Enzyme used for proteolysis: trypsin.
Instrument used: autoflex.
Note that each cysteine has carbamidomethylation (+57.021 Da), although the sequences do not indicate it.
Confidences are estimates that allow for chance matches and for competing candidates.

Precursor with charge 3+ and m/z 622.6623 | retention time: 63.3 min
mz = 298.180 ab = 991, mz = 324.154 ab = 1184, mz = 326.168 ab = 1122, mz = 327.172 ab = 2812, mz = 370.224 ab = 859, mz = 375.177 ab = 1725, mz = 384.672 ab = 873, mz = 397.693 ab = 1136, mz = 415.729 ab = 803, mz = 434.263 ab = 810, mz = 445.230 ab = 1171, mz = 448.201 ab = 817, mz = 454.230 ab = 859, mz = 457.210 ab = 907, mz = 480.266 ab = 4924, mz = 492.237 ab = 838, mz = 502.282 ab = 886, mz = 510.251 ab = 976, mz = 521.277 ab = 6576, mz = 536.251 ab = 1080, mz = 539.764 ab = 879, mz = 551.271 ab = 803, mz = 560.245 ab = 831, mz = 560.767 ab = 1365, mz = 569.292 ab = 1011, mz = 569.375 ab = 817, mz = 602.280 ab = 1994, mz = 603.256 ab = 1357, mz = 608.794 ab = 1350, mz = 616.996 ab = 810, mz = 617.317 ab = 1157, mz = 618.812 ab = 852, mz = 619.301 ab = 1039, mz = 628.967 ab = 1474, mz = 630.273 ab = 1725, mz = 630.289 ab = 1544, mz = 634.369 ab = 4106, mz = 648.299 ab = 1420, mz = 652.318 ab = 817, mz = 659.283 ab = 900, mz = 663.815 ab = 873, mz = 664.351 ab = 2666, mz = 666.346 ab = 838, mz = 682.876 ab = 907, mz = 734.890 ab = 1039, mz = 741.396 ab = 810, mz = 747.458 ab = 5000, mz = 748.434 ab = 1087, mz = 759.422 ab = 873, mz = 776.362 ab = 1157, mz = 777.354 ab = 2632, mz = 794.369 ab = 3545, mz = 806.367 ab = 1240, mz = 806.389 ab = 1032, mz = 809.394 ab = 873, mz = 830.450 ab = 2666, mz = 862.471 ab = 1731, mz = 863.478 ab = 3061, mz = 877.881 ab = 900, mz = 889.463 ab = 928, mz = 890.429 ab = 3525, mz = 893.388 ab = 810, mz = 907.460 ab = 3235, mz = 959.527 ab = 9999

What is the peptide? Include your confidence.
QIMHHFIPDLLFAQR
Assignment confidence: 99%

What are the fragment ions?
{"y8": 959.527, "y4": 521.277, "y6": 747.458, "y8^2+": 480.266, "y5": 634.369, "b6": 794.369, "b7-NH3": 890.429, "b7": 907.460, "b11-H2O^2+": 664.351, "b6-NH3": 777.354, "y7": 862.471, "b5-NH3": 630.289, "b5^2+": 324.154, "b7-H2O^2+": 445.230, "b6-H2O": 776.362, "b6^2+": 397.693, "internal-IPD": 326.168, "b4": 510.251, "b7-H2O": 889.463, "b7^2+": 454.230, "b4-H2O": 492.237, "precursor-NH3^3+": 616.996, "b9-H2O^2+": 551.271}

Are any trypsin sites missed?
Zero missed sites.

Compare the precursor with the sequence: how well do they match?
Compared with the calculated m/z (622.6663), the error amounts to -6.4 ppm.

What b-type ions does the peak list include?
b4, b5, b6 and b7.

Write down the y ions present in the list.
y4, y5, y6, y7 and y8.